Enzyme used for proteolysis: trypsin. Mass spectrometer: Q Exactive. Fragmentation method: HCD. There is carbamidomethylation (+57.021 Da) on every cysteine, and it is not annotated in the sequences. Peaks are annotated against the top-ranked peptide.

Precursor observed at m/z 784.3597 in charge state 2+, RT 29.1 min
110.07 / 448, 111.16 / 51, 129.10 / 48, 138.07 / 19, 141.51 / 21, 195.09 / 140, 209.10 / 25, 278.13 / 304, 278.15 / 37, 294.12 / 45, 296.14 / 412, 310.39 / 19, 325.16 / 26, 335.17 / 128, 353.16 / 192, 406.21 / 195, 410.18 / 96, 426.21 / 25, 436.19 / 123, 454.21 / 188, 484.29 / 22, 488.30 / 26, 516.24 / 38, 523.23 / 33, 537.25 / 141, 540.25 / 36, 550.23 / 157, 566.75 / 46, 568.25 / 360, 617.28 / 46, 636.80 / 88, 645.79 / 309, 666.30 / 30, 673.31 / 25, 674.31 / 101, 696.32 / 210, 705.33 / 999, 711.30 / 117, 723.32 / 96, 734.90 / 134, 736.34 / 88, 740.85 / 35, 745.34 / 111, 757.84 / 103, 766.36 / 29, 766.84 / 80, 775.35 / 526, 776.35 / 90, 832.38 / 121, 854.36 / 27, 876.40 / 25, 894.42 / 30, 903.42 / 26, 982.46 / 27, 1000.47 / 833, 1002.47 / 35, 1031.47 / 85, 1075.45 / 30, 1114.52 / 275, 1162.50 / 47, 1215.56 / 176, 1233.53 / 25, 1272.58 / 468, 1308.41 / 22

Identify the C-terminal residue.
Residue: lysine (K).

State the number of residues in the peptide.
The peptide is 16 residues long.

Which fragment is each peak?
y2 +MK at 278.15, y3 +G at 335.17, y4 +A at 406.21, y5 +M at 537.25, y6 +H at 674.31, y7 +A at 745.34, y8 +S at 832.38, y9 +A at 903.42, y10 +P at 1000.47, y11 +N at 1114.52, y12 +T at 1215.56, y13 +G at 1272.58, y13(2+) at 636.80, y14(2+) +H at 705.33, y15(2+) +A at 740.85, b3 +SAH at 296.14, b4 +G at 353.16, b5 +T at 454.21, b6 +N at 568.25, b8 +PA at 736.34, b10 +SA at 894.42, b11 +H at 1031.47, b11(2+) at 516.24, b12 +M at 1162.50, b13 +A at 1233.53, b13(2+) at 617.28, b14(2+) +G at 645.79, b15(2+) +M at 711.30, y1-18 at 129.10, y10-18 at 982.46, y14-18(2+) at 696.32, b3-18 at 278.13, b5-18 at 436.19, b6-18 at 550.23, b10-18 at 876.40, a4 at 325.16, a5 at 426.21, a6 at 540.25, p-18(2+) at 775.35, internal-HG at 195.09, internal-AH at 209.10, internal-HGTN at 410.18, Imm-H at 110.07

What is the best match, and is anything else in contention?
- SAHGTNPASAHMAGMK - confident, 99%

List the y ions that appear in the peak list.
y2, y3, y4, y5, y6, y7, y8, y9, y10, y11, y12, y13, y14 and y15.

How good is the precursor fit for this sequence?
theoretical_mz=784.3588; error=+1.1 ppm.